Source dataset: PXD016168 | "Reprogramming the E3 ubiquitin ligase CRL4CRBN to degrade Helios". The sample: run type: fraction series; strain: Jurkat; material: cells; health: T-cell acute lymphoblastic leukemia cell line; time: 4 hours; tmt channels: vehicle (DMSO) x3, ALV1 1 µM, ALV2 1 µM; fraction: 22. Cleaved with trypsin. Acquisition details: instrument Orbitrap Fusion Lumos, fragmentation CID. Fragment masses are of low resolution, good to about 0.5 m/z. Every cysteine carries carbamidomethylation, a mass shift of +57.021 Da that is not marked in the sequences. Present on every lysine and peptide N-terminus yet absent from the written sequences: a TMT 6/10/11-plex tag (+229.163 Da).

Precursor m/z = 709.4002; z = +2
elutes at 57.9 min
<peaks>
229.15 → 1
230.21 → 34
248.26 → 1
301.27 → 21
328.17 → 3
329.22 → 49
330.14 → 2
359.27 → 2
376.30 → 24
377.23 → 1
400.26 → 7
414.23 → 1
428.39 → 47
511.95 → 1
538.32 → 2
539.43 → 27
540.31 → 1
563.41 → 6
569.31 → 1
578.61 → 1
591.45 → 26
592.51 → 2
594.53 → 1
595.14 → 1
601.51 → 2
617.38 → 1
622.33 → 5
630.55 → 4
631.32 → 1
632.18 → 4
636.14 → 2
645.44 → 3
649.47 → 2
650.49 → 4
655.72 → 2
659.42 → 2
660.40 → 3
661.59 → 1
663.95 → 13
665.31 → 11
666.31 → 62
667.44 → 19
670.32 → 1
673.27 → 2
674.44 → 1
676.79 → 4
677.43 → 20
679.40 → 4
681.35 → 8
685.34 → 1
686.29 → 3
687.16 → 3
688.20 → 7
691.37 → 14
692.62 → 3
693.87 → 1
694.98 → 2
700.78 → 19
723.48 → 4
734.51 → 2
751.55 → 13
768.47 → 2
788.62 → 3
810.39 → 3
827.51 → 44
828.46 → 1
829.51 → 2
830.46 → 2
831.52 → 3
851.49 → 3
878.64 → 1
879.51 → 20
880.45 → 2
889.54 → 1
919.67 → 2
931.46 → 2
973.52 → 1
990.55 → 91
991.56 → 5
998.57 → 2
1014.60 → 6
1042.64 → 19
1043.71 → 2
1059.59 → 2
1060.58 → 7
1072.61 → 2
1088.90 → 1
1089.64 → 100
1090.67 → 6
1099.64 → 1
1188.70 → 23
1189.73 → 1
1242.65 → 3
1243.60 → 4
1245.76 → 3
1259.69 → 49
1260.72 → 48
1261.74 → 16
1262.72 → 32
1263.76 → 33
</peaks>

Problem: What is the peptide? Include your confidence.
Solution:
- VVYCQYK 99%

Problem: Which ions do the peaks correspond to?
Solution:
1089.64  y6
990.55  y5
329.22  b1
428.39  b2
827.51  y4
539.43  y2
591.45  b3
376.30  y1
301.27  a1
879.51  b5
700.78  prec-H2O 2+
667.44  y3
1042.64  b6
751.55  b4
400.26  a2
1090.67  y6 isotope
1014.60  a6
563.41  a3
991.56  y5 isotope
723.48  a4
650.49  y3-NH3
851.49  a5
810.39  y4-NH3
1043.71  b6 isotope
592.51  b3 isotope
880.45  b5 isotope
377.23  y1 isotope
828.46  y4 isotope
540.31  y2 isotope

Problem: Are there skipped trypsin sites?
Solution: No missed cleavages.

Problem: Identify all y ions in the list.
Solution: y1, y2, y3, y4, y5 and y6.

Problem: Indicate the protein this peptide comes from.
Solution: tRNA (adenine(58)-N(1))-methyltransferase non-catalytic subunit TRM6 (TRMT6, Q9UJA5), residues 398 to 404.